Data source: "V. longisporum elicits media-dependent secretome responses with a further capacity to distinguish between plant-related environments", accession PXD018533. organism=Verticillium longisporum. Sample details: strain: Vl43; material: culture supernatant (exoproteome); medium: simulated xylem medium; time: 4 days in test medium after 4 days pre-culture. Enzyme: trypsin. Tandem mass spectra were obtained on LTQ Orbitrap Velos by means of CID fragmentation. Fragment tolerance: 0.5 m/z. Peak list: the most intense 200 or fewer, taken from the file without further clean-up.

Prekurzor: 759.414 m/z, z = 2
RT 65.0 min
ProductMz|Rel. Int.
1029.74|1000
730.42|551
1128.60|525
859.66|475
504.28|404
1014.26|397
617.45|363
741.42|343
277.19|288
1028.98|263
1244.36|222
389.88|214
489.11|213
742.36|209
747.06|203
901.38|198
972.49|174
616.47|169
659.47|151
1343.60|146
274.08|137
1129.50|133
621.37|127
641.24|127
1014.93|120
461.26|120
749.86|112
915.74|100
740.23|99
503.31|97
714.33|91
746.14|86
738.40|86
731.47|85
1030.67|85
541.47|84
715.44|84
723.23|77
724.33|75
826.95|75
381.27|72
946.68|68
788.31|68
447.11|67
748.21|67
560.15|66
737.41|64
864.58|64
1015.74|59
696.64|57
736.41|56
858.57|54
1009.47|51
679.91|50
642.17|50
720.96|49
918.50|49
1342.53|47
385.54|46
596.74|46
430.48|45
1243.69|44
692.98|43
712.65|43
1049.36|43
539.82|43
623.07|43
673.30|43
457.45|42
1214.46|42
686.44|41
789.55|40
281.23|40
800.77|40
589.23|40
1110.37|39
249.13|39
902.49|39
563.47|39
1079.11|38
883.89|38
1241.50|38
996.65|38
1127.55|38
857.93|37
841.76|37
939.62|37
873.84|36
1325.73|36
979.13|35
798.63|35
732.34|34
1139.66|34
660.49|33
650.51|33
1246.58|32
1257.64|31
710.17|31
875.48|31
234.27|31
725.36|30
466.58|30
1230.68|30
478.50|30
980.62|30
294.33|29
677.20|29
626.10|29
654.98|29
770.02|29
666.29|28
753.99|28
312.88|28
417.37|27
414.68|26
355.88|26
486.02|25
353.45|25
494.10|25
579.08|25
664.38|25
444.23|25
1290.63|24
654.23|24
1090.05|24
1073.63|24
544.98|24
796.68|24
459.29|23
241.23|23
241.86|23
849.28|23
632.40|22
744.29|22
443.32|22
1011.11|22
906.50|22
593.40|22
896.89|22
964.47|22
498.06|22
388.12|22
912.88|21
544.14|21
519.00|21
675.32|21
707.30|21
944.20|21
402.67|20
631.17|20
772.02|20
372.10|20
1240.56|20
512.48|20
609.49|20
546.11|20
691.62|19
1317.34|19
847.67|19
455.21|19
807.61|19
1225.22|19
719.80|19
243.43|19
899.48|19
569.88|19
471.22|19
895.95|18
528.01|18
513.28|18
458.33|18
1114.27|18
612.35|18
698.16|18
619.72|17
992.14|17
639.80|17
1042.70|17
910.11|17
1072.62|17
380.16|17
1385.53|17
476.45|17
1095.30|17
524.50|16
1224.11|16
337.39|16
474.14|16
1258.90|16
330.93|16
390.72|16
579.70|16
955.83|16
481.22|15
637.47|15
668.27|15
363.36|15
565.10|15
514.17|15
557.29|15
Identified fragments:
249.13,a2
274.08,y2
277.19,b2
461.26,a4
489.11,b4
504.28,y4
617.45,y5
621.37,y11²⁺
641.24,b6-H2O
642.17,b6-H2O iso1
659.47,b6
660.49,b6 iso1
730.42,y6
731.47,y6 iso1
788.31,b7
859.66,y7
901.38,b8
902.49,b8 iso1
972.49,y8
1014.26,b9
1029.74,y9
1030.67,y9 iso1
1128.60,y10
1244.36,b11
1325.73,b12-H2O
1343.60,b12
Assignment: FELVGLELLN[Deamidated]DVR
ID confidence: 99%
PTMs: deamidation on N10 | Molecular formula: C69H112N16O22 | Share of listed intensity explained: 46% | Observed mass: 1516.813 Da | Order not shown by the fragments: F1-E2, N10-D11